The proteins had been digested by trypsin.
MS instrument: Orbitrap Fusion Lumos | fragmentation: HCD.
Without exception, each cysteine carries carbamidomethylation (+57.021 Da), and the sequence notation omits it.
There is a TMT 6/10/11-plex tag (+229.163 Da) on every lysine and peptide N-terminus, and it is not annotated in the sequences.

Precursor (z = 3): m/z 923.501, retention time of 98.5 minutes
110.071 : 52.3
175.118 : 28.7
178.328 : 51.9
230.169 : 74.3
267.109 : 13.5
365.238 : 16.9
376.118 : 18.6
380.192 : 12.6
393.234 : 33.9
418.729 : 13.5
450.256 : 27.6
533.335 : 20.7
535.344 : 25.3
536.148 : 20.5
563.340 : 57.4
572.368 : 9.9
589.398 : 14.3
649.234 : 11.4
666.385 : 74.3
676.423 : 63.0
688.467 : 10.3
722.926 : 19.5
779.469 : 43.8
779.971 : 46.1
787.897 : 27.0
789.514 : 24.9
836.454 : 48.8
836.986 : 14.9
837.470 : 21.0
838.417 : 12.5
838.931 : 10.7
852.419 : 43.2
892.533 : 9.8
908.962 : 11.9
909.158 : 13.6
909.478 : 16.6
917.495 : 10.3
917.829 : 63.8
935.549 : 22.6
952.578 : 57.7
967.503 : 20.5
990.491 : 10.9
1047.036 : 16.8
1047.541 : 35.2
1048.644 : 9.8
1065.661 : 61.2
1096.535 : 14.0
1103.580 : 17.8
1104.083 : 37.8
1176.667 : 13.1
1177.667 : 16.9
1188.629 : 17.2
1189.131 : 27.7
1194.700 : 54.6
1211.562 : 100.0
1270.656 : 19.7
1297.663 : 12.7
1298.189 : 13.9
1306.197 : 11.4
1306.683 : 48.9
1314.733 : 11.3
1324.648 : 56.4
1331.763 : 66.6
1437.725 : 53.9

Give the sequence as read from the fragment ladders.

The 3+ precursor at m/z 923.501 corresponds to a neutral mass of 2767.481 Da.

y ladder, starting at 19.018 for water plus a proton, read from the C-terminus:
y1 175.118: +156.100 = R
y3 589.398: +414.280 = a gap, perhaps G + K(+229.16)
y4 688.467: +99.069 = V
y5 789.514: +101.047 = T
y6 952.578: +163.064 = Y
y7 1065.661: +113.083 = L/I
y8 1194.700: +129.039 = E
y9 1331.763: +137.063 = H
The gap from the last y ion to the whole peptide (MH+) is 1436.73, which corresponds to a stretch that the mass alone does not identify

b series from the N-terminal end, starting value H+ (1.007):
b1 393.234: +392.227 = Y with the terminal +229.16
b2 450.256: +57.022 = G
b3 563.340: +113.084 = L/I
b4 676.423: +113.083 = L/I
b5 836.454: +160.031 = C(+57.02)
b7 1096.535: +260.081 = a gap, perhaps E + M
b8 1211.562: +115.027 = D
b9 1324.648: +113.086 = L/I
b10 1437.725: +113.077 = L/I

Result: YGLLC[gap 260.081]DLLHELYTV[gap 414.280]R, incomplete where a mass is shown. Leu and Ile weigh the same, so both are written L.

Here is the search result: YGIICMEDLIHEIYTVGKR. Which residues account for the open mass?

ME weighs 260.083, for the gap of 260.081.
GK[TMT6plex] weighs 414.279, for the gap of 414.280.
Total: 2767.481 Da calculated, 2767.481 Da from the precursor.

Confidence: 99%
Explained peaks:
- Imm-H, 110.071
- y1, 175.118
- cleaved tag, 230.169
- int. HE, 267.109
- a1, 365.238
- int. MED, 376.118
- int. IHE, 380.192
- b1, 393.234
- b2, 450.256
- y7(2+), 533.335
- a3, 535.344
- int. CMED, 536.148
- b3, 563.340
- y3-17, 572.368
- y3, 589.398
- y9(2+), 666.385
- b4, 676.423
- y4, 688.467
- y10(2+), 722.926
- y11(2+), 779.469
- y11(2+) iso1, 779.971
- b11(2+), 787.897
- y5, 789.514
- b5, 836.454
- y12(2+), 836.986
- b12(2+), 852.419
- b13(2+), 908.962
- parent-18(3+), 917.495
- parent-17(3+), 917.829
- y6-17, 935.549
- y6, 952.578
- b14(2+), 990.491
- y15(2+), 1047.036
- y15(2+) iso1, 1047.541
- y7-17, 1048.644
- y7, 1065.661
- b7, 1096.535
- y16(2+), 1103.580
- y16(2+) iso1, 1104.083
- y8-17, 1177.667
- y18(2+), 1188.629
- y18(2+) iso1, 1189.131
- y8, 1194.700
- b8, 1211.562
- y9-17, 1314.733
- b9, 1324.648
- y9, 1331.763
- b10, 1437.725